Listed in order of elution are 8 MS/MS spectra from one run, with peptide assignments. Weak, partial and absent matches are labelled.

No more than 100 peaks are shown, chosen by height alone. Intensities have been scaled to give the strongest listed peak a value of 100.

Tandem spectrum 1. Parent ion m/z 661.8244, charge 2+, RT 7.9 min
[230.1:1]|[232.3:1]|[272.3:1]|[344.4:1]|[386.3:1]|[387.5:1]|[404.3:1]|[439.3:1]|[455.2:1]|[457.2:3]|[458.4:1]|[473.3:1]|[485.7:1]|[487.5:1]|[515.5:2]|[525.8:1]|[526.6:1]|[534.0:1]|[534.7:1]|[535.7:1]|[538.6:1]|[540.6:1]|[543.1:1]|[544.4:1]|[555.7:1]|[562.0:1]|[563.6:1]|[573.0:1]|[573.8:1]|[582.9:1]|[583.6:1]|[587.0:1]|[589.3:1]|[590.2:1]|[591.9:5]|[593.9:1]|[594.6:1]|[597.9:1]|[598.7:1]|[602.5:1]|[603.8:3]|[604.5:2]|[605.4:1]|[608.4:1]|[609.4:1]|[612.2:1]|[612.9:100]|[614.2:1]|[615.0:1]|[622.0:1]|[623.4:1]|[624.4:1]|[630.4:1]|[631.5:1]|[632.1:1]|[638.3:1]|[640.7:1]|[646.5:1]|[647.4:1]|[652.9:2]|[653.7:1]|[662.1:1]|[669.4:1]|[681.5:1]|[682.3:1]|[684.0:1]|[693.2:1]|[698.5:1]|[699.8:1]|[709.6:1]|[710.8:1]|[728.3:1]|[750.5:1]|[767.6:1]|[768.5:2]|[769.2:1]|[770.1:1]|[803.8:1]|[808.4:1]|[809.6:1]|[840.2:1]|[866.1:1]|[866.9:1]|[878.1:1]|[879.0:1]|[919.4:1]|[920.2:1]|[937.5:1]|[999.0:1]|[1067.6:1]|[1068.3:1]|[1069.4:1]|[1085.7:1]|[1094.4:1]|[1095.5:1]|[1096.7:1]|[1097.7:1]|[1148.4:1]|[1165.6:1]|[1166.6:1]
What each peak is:
- 457.2: y4+
- 768.5: b5-H3PO4+
- 612.9: precursor-H3PO4++
- 652.9: precursor-H2O++
- 458.4: y4+ isotope
Peptide matches:
1) (tmt)-REPSS(ph)PQGR [moderate]
2) (tmt)-REPS(ph)SPQGR [very low]

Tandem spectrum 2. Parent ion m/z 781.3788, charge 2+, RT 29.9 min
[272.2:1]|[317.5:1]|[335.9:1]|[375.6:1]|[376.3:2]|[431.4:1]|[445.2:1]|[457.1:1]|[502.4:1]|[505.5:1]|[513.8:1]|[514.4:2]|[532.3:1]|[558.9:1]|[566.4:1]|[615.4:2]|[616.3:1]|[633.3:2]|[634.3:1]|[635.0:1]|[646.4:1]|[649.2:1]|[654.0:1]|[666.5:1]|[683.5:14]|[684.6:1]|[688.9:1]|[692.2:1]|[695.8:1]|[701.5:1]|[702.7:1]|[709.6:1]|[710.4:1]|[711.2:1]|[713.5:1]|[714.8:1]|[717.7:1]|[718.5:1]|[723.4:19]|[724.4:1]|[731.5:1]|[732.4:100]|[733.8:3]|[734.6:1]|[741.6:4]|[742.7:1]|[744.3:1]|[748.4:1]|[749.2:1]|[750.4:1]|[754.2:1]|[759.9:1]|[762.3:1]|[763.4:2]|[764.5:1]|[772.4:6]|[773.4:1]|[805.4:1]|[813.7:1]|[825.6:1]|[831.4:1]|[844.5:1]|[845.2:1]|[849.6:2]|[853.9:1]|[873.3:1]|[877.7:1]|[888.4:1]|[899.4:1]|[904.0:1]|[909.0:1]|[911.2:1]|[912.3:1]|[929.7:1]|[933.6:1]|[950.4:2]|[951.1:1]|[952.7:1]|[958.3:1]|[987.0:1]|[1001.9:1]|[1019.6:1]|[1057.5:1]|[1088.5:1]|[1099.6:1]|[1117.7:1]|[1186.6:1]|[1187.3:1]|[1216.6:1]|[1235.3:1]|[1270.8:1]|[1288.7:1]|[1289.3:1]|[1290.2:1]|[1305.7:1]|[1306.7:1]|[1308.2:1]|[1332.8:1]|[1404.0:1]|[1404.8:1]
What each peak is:
- 633.3: y3+ +QEK(tmt)
- 514.4: b3-H3PO4+
- 732.4: precursor-H3PO4++
- 634.3: y3+ isotope
Peptide matches:
1) (tmt)-S(ph)QSTSEQEK(tmt) [low]
2) (tmt)-SQS(ph)TSEQEK(tmt) [low]

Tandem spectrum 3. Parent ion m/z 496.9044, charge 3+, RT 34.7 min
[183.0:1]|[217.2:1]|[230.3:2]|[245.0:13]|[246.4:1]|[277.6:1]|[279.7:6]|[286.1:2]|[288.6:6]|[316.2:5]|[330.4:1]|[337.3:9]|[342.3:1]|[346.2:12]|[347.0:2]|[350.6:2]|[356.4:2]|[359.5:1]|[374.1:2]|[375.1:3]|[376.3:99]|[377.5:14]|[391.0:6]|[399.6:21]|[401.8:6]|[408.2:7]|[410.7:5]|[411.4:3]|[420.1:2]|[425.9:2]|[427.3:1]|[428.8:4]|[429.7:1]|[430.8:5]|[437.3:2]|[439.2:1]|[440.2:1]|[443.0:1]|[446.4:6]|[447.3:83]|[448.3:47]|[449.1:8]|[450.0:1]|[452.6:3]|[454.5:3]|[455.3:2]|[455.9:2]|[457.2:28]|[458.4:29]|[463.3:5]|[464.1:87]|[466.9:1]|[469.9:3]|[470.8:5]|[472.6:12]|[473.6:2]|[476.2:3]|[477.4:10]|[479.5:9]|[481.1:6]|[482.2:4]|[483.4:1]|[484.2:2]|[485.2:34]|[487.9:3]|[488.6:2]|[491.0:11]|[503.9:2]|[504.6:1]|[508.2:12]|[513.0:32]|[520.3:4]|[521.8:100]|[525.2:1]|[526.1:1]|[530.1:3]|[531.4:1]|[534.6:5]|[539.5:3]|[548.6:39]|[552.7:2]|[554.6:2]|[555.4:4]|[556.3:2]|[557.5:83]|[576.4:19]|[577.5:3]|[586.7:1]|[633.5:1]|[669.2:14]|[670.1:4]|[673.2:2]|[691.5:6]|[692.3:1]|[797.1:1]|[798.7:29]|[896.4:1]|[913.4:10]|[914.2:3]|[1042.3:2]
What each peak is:
- 376.3: y1+ +K(tmt)
- 447.3: y2+ +A
- 576.4: y3+ +E
- 691.5: y4+ +D
- 346.2: y4++
- 410.7: y5++ +E
- 555.4: b3+ +(tmt)-SS(ph)A
- 669.2: b4+ +N
- 399.6: b5++ +E
- 913.4: b6+ +D
- 1042.3: b7+ +E
- 521.8: b7++
- 557.5: b8++ +A
- 337.3: y4-H2O++
- 350.6: b5-H3PO4++
- 408.2: b6-H3PO4++
- 472.6: b7-H3PO4++
- 513.0: b7-H2O++
- 508.2: b8-H3PO4++
- 457.2: b6++ or b3-H3PO4+
- 464.1: precursor-H3PO4+++
- 491.0: precursor-H2O+++
- 377.5: y1+ isotope
- 556.3: b3+ isotope
- 577.5: y3+ isotope
- 670.1: b4+ isotope
- 692.3: y4+ isotope
- 914.2: b6+ isotope
Peptide matches:
1) (tmt)-SS(ph)ANEDEAK(tmt) [moderate]
2) (tmt)-S(ph)SANEDEAK(tmt) [very low]

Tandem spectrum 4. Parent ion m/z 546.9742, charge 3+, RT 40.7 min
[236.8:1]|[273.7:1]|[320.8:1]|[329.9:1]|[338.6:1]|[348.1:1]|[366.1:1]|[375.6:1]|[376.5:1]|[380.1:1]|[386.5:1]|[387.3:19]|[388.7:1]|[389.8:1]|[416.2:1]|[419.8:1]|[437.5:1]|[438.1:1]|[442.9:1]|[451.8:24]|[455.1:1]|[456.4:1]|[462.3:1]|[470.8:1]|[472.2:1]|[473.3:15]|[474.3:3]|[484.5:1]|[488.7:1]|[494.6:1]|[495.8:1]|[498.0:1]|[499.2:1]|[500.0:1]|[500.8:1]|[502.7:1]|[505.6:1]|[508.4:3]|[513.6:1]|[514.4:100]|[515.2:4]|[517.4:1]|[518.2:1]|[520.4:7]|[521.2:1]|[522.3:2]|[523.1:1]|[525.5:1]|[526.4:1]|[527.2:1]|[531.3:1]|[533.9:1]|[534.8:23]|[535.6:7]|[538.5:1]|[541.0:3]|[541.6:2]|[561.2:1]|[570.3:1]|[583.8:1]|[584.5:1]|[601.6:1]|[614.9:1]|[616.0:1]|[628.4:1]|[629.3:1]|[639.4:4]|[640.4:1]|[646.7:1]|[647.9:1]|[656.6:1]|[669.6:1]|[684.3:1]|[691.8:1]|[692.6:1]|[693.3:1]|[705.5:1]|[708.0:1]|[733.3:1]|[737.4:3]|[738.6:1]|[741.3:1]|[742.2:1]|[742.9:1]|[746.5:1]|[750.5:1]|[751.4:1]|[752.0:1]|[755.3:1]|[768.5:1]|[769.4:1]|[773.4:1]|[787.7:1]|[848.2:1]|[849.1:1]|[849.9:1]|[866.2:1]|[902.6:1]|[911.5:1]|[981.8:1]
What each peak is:
- 473.3: y2+ +PK(tmt)
- 737.4: y4+ +PS(ph)
- 387.3: b3++ +(tmt)-AK(tmt)D
- 451.8: b4++ +E
- 639.4: y4-H3PO4+
- 534.8: b6-H3PO4++
- 514.4: precursor-H3PO4+++
- 541.0: precursor-H2O+++
- 474.3: y2+ isotope
- 640.4: y4-H3PO4+ isotope
Peptide matches:
1) (tmt)-AK(tmt)DEPS(ph)PK(tmt) [high]

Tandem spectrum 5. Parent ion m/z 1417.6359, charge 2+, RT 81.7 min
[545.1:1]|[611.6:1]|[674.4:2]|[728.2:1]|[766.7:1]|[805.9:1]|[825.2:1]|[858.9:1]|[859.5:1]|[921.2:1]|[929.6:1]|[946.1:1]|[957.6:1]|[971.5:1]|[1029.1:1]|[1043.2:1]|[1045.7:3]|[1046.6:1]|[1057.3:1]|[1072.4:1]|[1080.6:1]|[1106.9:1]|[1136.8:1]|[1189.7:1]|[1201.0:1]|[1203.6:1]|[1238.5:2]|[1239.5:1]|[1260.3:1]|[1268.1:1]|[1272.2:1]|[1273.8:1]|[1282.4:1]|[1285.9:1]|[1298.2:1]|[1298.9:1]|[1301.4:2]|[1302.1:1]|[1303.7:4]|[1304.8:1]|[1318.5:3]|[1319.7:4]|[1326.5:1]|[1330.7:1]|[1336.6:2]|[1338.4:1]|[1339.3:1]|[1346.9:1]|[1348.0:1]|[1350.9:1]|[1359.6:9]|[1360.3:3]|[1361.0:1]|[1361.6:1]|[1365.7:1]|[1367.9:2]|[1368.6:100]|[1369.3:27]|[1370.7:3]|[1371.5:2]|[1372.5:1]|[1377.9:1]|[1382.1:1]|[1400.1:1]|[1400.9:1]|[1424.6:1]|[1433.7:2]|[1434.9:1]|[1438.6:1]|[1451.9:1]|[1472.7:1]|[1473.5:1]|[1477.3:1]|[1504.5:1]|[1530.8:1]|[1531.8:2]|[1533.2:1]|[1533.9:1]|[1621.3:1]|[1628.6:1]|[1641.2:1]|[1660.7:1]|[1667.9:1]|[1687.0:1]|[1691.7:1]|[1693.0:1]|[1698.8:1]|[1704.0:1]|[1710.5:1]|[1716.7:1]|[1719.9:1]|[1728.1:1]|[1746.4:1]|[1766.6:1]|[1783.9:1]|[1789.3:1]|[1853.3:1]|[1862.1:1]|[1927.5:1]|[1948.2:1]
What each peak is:
- 1045.7: y7+
- 1303.7: y9+ +EE
- 1238.5: y19++
- 674.4: b4+
- 1301.4: b9+
- 1531.8: b11+ +DD
- 1203.6: b9-H3PO4+
- 1318.5: b10-H3PO4+
- 1433.7: b11-H3PO4+
- 1368.6: precursor-H3PO4++
- 1046.6: y7+ isotope
- 1304.8: y9+ isotope
- 1434.9: b11-H3PO4+ isotope
Peptide matches:
1) (tmt)-EGEEPTVYS(ph)DDEEPK(tmt)DETAR [low]
2) (tmt)-EGEEPT(ph)VYSDDEEPK(tmt)DETAR [very low]

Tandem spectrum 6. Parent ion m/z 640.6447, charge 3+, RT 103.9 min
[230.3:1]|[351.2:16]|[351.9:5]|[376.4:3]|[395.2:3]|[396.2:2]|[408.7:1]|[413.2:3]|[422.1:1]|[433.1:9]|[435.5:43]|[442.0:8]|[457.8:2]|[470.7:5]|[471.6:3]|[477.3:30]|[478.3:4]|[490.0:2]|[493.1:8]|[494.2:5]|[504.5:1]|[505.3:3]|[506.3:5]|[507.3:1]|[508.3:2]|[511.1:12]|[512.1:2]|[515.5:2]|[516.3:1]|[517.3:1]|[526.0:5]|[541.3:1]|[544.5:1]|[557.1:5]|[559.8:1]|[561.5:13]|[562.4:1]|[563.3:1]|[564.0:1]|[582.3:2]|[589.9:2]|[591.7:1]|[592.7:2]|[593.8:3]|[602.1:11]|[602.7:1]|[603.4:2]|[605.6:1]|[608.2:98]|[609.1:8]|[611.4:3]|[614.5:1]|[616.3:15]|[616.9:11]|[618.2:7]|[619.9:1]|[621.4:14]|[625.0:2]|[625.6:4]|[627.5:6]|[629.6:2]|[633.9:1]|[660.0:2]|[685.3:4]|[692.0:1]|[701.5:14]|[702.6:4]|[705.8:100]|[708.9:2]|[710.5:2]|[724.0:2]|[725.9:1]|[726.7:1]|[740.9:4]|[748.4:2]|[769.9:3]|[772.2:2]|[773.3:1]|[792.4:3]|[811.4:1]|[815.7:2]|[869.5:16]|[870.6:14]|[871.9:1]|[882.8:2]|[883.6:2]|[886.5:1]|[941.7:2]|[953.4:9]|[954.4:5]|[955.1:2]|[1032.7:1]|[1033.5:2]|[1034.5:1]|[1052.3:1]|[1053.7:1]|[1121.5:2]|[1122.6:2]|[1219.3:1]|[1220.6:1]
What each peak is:
- 376.4: y1+ +K(tmt)
- 505.3: y2+ +E
- 701.5: y4+ +PV
- 351.2: y4++
- 869.5: y6+ +PA
- 435.5: y6++
- 470.7: y7++ +A
- 506.3: y8++ +A
- 557.1: y9++ +T
- 621.4: y10++ +E
- 705.8: y12++ +PA
- 740.9: y13++ +A
- 511.1: b4+
- 413.2: b4-H3PO4+
- 493.1: b4-H2O+
- 442.0: b9-H3PO4++
- 953.4: b10-H3PO4+
- 1033.5: b10-H2O+
- 477.3: b10-H3PO4++
- 561.5: b12-H3PO4++
- 724.0: b15-H3PO4++
- 512.1: b4+ isotope
- 702.6: y4+ isotope
- 954.4: b10-H3PO4+ isotope
- 1034.5: b10-H2O+ isotope
Peptide matches:
1) (ac)-S(ph)ETAPAETAAPAPVEK(tmt) [high]
2) (ac)-SET(ph)APAETAAPAPVEK(tmt) [very low]

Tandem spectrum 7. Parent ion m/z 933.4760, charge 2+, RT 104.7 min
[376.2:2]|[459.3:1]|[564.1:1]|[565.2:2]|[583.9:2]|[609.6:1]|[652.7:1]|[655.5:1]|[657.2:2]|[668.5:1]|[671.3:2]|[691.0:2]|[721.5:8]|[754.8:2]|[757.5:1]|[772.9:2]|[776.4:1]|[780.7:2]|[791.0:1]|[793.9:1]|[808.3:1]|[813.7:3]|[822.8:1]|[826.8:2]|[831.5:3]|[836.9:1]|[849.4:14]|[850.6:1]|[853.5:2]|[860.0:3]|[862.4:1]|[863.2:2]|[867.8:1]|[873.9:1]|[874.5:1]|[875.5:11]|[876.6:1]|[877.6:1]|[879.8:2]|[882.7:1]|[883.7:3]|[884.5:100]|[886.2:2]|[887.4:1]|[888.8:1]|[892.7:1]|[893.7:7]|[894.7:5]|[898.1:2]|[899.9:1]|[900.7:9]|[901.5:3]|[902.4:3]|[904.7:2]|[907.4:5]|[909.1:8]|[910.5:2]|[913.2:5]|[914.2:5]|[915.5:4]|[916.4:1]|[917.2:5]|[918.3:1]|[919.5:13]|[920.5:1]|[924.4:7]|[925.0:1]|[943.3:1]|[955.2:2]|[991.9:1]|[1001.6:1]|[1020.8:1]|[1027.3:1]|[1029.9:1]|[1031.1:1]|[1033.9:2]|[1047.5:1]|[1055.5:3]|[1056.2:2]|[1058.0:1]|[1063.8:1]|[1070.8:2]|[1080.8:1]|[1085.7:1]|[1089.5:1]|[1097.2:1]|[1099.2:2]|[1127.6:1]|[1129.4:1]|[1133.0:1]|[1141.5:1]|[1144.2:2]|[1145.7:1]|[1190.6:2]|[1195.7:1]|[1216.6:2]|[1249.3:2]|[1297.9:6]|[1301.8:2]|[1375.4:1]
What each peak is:
- 721.5: y4+
- 919.5: y6+ +PT
- 849.4: b7-H3PO4+
- 884.5: precursor-H3PO4++
- 850.6: b7-H3PO4+ isotope
- 920.5: y6+ isotope
Peptide matches:
1) (tmt)-YTAGSAS(ph)PTPTFK(tmt) [high]
2) (tmt)-YTAGS(ph)ASPTPTFK(tmt) [very low]

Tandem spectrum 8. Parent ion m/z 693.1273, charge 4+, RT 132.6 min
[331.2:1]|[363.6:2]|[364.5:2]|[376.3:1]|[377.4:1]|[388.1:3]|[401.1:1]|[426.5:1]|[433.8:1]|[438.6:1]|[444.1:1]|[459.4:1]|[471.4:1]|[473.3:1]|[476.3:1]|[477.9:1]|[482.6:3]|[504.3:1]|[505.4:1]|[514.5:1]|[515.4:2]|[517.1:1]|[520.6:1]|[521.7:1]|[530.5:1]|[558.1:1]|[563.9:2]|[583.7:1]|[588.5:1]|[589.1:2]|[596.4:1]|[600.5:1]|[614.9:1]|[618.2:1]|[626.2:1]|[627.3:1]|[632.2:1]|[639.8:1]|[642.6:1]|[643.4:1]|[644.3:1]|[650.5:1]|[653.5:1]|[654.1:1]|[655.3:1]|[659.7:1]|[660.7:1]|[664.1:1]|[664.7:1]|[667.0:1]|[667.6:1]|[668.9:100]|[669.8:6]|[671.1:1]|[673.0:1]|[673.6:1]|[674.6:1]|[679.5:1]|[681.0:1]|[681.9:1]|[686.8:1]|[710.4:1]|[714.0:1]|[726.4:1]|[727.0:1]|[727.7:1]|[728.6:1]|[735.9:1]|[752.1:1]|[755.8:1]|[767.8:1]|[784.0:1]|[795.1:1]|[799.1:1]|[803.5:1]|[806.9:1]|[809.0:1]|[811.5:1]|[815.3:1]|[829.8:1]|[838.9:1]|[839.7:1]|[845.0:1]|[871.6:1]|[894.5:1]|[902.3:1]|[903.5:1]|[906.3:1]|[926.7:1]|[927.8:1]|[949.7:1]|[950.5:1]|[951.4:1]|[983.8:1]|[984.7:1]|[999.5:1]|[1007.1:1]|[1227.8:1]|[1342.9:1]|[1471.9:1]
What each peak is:
- 388.1: y4++
- 482.6: y8-H3PO4+++
- 668.9: precursor-H3PO4++++
Peptide matches:
1) (tmt)-AELVLIDEDDEK(tmt)S(ph)LREK(tmt) [low]

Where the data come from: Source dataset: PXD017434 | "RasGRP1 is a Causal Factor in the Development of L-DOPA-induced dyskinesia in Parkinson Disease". Species: Mus musculus. Recorded for this sample: material: striatum; treatment: L-DOPA; extract: phosphopeptide enrichment (Fe-NTA). Digestion was done with trypsin. Acquisition details: instrument Orbitrap Fusion, fragmentation CID. Fragment m/z values are accurate only to about 0.5.